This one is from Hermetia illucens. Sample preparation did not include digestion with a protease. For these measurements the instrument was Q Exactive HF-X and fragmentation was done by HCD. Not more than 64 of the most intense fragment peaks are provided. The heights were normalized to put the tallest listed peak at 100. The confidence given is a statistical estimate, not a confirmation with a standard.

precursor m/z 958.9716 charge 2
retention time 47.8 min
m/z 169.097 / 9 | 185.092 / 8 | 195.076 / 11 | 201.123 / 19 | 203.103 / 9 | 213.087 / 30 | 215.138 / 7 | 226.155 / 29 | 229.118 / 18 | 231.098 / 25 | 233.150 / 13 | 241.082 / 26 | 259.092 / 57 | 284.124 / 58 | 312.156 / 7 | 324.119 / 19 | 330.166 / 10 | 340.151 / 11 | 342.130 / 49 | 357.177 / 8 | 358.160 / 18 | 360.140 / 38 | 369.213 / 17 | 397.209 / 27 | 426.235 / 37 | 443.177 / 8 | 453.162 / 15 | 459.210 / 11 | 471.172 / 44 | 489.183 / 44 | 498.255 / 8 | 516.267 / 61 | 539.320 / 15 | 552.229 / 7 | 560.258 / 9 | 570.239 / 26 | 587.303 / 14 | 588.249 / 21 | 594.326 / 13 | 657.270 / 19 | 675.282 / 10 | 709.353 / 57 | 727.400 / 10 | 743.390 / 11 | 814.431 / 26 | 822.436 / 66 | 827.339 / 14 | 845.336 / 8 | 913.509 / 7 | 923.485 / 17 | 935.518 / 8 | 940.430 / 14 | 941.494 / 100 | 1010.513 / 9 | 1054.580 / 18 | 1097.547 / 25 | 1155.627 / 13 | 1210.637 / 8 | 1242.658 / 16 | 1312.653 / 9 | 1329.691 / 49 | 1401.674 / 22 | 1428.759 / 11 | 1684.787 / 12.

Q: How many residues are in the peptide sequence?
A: Peptide length = 18 residues.

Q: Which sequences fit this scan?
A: ETEEVSSTLPKEAPADLT
ID confidence: firm

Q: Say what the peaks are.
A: internal AP = 169.097, internal EV-28 = 201.123, a2 = 203.103, b2-18 = 213.087, y2-18 = 215.138, internal PK = 226.155, internal EV = 229.118, b2 = 231.098, y2 = 233.150, internal EE-18 = 241.082, internal EE = 259.092, internal PAD = 284.124, y3-18 = 330.166, internal EEV-18 = 340.151, b3-18 = 342.130, internal EEV = 358.160, b3 = 360.140, internal PADL = 397.209, internal PKEA = 426.235, internal TEEV = 459.210, b4-18 = 471.172, b4 = 489.183, y5-18 = 498.255, y5 = 516.267, a5 = 560.258, b5-18 = 570.239, y6 = 587.303, b5 = 588.249, internal PKEAPA = 594.326, b6-18 = 657.270, b6 = 675.282, y9-18 = 923.485, y9 = 941.494, y10 = 1054.580, y11 = 1155.627, y12 = 1242.658, y13 = 1329.691, b13 = 1401.674, y14 = 1428.759, b16 = 1684.787

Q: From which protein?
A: Uncharacterized protein (HERILL_LOCUS142, A0A7R8YKT0), residues 20 to 37.